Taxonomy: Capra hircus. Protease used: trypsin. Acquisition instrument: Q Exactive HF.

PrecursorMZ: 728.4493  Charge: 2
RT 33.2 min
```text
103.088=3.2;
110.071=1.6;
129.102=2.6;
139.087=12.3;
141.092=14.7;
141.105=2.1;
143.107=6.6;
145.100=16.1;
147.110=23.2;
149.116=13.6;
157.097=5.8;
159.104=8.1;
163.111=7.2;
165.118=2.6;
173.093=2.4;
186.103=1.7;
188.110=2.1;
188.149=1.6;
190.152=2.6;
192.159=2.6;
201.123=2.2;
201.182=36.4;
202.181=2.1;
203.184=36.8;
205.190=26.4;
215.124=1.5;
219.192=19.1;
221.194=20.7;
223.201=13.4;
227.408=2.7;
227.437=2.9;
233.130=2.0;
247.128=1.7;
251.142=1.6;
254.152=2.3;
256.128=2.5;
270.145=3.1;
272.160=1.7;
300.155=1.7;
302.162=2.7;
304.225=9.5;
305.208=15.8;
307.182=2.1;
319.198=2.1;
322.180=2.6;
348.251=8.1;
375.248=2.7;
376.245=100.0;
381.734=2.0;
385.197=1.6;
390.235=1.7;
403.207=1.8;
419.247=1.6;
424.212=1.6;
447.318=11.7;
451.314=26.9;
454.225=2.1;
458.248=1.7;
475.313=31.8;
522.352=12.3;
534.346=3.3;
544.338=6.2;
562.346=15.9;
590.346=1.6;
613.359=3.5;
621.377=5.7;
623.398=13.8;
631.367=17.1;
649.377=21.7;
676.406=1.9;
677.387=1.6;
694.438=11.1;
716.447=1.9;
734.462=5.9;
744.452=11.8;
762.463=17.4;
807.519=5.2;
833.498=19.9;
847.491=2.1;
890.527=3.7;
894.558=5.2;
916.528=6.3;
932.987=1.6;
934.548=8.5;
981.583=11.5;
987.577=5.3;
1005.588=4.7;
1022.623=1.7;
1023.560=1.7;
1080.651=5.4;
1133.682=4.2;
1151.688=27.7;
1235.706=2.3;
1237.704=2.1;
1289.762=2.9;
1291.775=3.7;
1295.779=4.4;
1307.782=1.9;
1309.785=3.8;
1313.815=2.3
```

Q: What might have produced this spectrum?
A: [iTRAQ8plex]-AVSSLATAK[iTRAQ8plex]
Certainty: near certain
Could also be: nothing close

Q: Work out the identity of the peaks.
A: 173.09 is internal-AT | 201.12 is internal-SL | 272.16 is internal-SLA | 348.25 is a1 | 376.25 is b1 | 447.32 is a2 | 451.31 is y1 | 475.31 is b2 | 522.35 is y2 | 534.35 is a3 | 544.34 is b3-H2O | 562.35 is b3 | 623.40 is y3 | 631.37 is b4-H2O | 649.38 is b4 | 694.44 is y4 | 734.46 is a5 | 744.45 is b5-H2O | 762.46 is b5 | 807.52 is y5 | 833.50 is b6 | 894.56 is y6 | 916.53 is b7-H2O | 934.55 is b7 | 981.58 is y7 | 987.58 is b8-H2O | 1005.59 is b8 | 1080.65 is y8

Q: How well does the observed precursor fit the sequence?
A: -5.3 ppm, based on a calculated m/z of 728.4532.

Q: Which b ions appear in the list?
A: b1, b2, b3, b4, b5, b6, b7 and b8.

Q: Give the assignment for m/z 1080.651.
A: The signal at m/z 1080.651 is annotated y8: the last 8 residues (VSSLATAK), charge 1+.